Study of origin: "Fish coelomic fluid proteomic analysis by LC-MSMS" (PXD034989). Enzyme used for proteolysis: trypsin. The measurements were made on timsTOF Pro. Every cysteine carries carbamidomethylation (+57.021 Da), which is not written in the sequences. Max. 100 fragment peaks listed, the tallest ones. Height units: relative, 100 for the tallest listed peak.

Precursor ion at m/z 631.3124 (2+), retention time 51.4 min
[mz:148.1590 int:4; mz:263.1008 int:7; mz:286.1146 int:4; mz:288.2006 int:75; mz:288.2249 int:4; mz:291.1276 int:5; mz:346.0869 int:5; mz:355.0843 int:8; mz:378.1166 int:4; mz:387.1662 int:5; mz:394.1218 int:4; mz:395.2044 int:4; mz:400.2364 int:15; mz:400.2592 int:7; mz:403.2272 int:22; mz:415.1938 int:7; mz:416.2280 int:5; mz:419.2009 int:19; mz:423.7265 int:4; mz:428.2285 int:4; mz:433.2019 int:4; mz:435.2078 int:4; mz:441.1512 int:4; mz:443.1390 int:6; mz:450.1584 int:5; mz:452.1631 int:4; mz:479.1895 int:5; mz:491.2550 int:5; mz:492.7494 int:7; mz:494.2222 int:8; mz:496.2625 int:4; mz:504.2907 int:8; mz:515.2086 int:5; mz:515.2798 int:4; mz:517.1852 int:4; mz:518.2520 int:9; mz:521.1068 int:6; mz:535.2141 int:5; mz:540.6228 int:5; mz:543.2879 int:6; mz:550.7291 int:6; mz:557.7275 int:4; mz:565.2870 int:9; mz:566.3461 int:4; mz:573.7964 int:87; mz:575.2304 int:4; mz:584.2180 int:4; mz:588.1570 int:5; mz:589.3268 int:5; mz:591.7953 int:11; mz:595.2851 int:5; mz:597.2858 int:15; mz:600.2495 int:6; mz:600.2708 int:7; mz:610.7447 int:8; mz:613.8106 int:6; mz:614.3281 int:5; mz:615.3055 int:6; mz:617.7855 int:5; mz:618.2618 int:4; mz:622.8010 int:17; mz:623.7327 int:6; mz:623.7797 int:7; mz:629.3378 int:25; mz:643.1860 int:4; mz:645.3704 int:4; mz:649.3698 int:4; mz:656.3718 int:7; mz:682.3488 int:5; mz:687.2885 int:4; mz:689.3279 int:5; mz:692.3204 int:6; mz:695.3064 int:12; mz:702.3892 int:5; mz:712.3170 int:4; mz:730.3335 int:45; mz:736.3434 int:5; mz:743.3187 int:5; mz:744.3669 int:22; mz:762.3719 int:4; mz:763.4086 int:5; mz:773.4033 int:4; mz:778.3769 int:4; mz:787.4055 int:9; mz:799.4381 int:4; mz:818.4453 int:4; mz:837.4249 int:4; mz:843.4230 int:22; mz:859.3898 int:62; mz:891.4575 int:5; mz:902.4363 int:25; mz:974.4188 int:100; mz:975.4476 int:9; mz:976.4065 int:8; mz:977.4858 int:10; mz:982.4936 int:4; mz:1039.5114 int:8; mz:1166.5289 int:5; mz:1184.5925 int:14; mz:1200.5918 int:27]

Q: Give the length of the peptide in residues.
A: 10 residues long.

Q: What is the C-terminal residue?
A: R, that is, arginine.

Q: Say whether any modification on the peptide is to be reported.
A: No, nothing to report.

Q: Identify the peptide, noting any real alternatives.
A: DFRLPDDDIR 0.99

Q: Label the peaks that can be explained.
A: 974.4188 (b8), 573.7964 (y9(2+)), 288.2006 (y2), 859.3898 (b7), 730.3335 (y6), 629.3378 (b5), 744.3669 (b6), 403.2272 (y3), 843.4230 (y7), 419.2009 (b3), 622.8010 (parent-NH3(2+)), 518.2520 (y4), 565.2870 (y9-NH3(2+)), 263.1008 (b2), 443.1390 (int(PDDD)), 491.2550 (y8-H2O(2+)), 346.0869 (int(DDD)), 982.4936 (y8-NH3), 712.3170 (y6-H2O)

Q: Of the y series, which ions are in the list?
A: y2, y3, y4, y6, y7 and y9.

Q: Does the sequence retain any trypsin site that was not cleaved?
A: 1 found, after R3.

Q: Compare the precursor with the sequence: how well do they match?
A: Calculated m/z: 631.3122; error: +0.3 ppm.